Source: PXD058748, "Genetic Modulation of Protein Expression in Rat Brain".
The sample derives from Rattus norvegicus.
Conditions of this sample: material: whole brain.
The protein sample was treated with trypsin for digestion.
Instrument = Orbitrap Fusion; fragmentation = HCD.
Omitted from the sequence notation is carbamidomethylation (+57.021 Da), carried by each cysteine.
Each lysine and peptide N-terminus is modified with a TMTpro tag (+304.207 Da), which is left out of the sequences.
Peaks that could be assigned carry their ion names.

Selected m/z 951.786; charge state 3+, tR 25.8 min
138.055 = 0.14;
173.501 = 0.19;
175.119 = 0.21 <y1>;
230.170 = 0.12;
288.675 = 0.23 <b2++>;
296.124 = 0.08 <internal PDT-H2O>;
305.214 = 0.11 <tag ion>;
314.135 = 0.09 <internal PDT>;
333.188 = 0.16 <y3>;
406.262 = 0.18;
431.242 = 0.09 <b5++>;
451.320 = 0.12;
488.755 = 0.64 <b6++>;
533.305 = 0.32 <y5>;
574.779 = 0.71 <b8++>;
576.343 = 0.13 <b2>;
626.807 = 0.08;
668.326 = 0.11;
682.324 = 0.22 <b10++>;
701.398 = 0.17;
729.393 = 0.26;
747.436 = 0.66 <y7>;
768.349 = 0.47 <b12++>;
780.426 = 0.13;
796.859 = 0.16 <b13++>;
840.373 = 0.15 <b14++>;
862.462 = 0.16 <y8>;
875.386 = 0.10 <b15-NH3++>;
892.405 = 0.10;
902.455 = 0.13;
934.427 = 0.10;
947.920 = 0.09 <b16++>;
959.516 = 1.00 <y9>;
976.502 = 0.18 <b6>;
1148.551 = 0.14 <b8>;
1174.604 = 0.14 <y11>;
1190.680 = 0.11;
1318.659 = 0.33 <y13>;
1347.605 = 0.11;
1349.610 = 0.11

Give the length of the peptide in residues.
Its length is 25 residues.

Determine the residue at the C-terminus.
Arginine (R)

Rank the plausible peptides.
RDGVEDGDSQGDGSSQPDTISIASR (prob. 0.99)

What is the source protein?
Kalirin (Kalrn, P97924), residues 1582 to 1606.

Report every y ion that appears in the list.
y1, y3, y5, y7, y8, y9, y11 and y13.

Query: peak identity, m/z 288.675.
m/z: 288.675 | Ion: b2++ | Description: the first 2 residues (RD), charge 2+